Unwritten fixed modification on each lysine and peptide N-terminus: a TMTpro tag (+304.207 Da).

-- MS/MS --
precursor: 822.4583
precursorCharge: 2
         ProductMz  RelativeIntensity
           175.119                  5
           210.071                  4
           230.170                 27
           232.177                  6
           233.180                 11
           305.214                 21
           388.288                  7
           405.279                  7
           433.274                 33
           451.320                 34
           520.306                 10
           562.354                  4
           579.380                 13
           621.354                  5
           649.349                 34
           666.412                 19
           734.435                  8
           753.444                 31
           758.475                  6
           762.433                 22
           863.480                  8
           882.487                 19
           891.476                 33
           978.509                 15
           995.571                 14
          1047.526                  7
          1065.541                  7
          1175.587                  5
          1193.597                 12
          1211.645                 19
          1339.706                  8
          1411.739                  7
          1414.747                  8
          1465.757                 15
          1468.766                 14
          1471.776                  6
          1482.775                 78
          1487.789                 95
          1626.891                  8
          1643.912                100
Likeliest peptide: QSELESSQK, 99%
Formula: C57[13C]14H120N14[15N]4O25
Theoretical neutral mass: 1642.9023 Da
Precursor error: -0.2 ppm
Share of listed intensity explained: 61%
Bonds covered: 8 of 8
Termini: one end was not made by the enzyme
What each peak is: p (1643.912), y1 (451.320), b3 (649.349), b1 (433.274), b5 (891.476), y4 (753.444), b4 (762.433), whole tag (305.214), y8 (1211.645), y3 (666.412), y5 (882.487), b6 (978.509), y6 (995.571), y2 (579.380), b8 (1193.597), b2 (520.306), a4 (734.435), a5 (863.480), b7-H2O (1047.526), b7 (1065.541), a1 (405.279), a3 (621.354), b8-H2O (1175.587), y2-NH3 (562.354)

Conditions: The sample derives from Homo sapiens. The proteins had been digested by trypsin. For these measurements the instrument was Q Exactive HF-X. Peaks come from MaxQuant's processed lists, in which most multiply charged fragments are given as 1+.